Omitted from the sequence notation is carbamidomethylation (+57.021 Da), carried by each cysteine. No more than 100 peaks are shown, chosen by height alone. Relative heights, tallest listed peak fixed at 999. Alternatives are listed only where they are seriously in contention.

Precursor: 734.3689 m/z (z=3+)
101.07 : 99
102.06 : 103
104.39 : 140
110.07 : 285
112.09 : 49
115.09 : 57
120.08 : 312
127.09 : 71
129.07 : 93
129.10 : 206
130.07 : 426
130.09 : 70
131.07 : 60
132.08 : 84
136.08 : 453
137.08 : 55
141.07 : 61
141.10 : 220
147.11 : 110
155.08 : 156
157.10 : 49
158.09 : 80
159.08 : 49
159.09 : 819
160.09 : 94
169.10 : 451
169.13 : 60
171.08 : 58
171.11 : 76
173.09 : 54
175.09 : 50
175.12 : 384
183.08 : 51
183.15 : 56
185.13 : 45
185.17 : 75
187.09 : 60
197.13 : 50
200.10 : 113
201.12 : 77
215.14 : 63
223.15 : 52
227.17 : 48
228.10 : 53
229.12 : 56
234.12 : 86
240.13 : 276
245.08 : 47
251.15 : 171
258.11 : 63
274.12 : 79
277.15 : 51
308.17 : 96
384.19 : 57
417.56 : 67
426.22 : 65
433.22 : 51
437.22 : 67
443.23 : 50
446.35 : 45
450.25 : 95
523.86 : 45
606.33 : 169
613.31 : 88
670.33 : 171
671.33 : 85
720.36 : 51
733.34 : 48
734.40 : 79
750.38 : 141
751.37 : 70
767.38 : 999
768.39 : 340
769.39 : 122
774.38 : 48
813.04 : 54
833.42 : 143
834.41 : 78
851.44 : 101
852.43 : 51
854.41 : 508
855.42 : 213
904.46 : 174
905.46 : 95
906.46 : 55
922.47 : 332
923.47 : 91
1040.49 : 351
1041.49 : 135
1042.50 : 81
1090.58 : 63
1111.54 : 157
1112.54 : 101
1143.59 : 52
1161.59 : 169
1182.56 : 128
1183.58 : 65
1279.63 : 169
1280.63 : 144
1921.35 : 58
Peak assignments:
mz,ion
101.07,imm(Q)
110.07,imm(H)
112.09,imm(R-NH3)
120.08,imm(F)
127.09,int. PG-CO
136.08,imm(Y)
137.08,imm(Y) isotope
141.07,int. AS-H2O
141.10,int. AP-CO
155.08,int. PG
158.09,y1-NH3
159.08,int. AS
159.09,imm(W)
160.09,imm(W) isotope
169.10,int. AP
171.11,int. GL
173.09,int. TA
175.12,y1
223.15,a2
240.13,int. APA
251.15,b2
274.12,int. WS
308.17,b3
384.19,y6++
426.22,b9++
433.22,y3-NH3
450.25,y3
606.33,b6
613.31,y4
670.33,y5
671.33,y5 isotope
750.38,b8
767.38,y6
768.39,y6 isotope
769.39,y6 2nd isotope
833.42,b9-H2O
834.41,b9-NH3
851.44,b9
854.41,y7
855.42,y7 isotope
904.46,b10-H2O
905.46,b10-H2O isotope
906.46,b10-H2O 2nd isotope
922.47,b10
923.47,b10 isotope
1040.49,y8
1090.58,b12
1111.54,y9
1112.54,y9 isotope
1143.59,b13-H2O
1161.59,b13
1182.56,y10
1279.63,y11
1280.63,y11 isotope
Sequence: LHGLNASGTAPAAWSPGYFQR, probability 0.99
Elemental formula: C100H145N29O28 | Theoretical neutral mass: 2200.0814 Da | Mass error: +1.6 ppm | Matched intensity: 74% | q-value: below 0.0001 | Organism: Bordetella bronchiseptica | Order not shown by the fragments: L1-H2, L4-A6, S7-G8, F19-Q20

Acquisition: The specimen is from Bordetella bronchiseptica. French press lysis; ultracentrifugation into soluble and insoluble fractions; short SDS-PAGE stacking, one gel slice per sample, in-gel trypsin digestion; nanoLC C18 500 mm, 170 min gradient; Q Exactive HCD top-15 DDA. Conditions of this sample: material: cells; medium: Stainer-Scholte medium. The protease here was trypsin. Instrument: Q Exactive.